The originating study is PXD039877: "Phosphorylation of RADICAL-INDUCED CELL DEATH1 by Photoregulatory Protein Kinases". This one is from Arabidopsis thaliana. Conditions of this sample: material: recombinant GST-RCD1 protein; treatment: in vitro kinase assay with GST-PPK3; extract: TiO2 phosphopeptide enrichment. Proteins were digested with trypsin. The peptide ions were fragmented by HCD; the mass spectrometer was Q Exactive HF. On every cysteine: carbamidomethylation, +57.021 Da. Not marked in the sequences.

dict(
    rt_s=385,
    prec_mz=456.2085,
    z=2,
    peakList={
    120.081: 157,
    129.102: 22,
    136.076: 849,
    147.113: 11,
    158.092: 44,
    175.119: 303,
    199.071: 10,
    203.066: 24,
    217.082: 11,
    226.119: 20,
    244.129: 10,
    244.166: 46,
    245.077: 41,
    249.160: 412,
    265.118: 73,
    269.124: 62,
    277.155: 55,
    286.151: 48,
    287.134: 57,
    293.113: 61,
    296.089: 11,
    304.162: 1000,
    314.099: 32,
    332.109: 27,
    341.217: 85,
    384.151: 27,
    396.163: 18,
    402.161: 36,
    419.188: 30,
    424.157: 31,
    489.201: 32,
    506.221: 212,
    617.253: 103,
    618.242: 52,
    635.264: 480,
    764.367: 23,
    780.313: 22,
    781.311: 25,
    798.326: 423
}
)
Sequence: IYESDER (very high, 99%)
Calculated monoisotopic mass: 910.4032 Da | Explained intensity: 88% | Measured neutral mass: 910.402 Da | Specificity: one end was not made by the enzyme | Order not shown by the fragments: none
Peak assignments:
136.076: imm Y
158.092: y1-NH3
175.119: y1
199.071: int. ES-H2O
203.066: int. SD
217.082: int. ES
245.077: int. DE
249.160: a2
265.118: int. YE-CO
277.155: b2
286.151: y2-H2O
287.134: y2-NH3
293.113: int. YE
304.162: y2
314.099: int. ESD-H2O
332.109: int. ESD
402.161: y3-NH3
419.188: y3
506.221: y4
617.253: y5-H2O
618.242: y5-NH3
635.264: y5
780.313: y6-H2O
798.326: y6